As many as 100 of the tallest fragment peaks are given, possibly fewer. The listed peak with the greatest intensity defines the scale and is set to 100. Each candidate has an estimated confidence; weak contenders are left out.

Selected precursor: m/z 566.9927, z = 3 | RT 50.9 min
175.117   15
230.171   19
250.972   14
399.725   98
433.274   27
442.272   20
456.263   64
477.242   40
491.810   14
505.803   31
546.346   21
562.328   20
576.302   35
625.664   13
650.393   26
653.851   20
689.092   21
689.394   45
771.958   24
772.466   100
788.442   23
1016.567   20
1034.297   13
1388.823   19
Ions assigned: y1 at 175.117; y5 at 477.242; y6 at 576.302; y7 at 689.394; y10 at 1016.567; b1 at 433.274; b4(2+) at 399.725; b5(2+) at 456.263; b6(2+) at 505.803; y9-18(2+) at 442.272
Candidates, best first:
1) [+304.2071]-QIHDLVLVGGSTR	50%
2) [+304.2071]-QIHDIVLVGGSTR	50%
The sequence fits with Ile and with Leu.

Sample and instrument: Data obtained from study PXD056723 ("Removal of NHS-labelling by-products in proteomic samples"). Species in the dataset: Homo sapiens and Bos taurus. Sample conditions: strain: Expi293; material: cell line tryptic peptides; treatment: Tris quench. The proteins had been digested by trypsin. Acquisition: HCD on Orbitrap Ascend.